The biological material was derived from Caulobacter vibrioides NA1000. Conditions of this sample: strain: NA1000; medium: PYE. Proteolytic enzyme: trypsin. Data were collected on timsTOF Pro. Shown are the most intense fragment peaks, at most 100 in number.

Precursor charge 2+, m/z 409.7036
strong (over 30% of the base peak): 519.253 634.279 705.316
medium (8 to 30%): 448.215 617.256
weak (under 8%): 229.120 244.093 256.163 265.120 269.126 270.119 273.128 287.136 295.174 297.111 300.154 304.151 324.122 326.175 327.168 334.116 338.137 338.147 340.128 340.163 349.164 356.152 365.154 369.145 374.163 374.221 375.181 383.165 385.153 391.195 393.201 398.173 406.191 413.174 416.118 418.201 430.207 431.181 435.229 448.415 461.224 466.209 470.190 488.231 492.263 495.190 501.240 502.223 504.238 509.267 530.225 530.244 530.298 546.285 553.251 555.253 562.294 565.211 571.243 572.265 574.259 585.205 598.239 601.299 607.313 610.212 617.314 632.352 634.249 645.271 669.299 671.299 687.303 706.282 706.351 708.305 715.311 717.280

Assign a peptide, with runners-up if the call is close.
LADAGSER (prob. 0.99)

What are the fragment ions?
m/z 244.093: internal-DAG
m/z 287.136: y2-NH3
m/z 300.154: b3
m/z 374.163: y3-NH3
m/z 391.195: y3
m/z 430.207: y4-H2O
m/z 448.215: y4
m/z 501.240: y5-H2O
m/z 502.223: y5-NH3
m/z 519.253: y5
m/z 617.256: y6-NH3
m/z 634.279: y6
m/z 687.303: y7-H2O
m/z 705.316: y7

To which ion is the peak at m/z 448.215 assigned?
For m/z 448.215, the assignment is y4: the last 4 residues (GSER), charge 1+.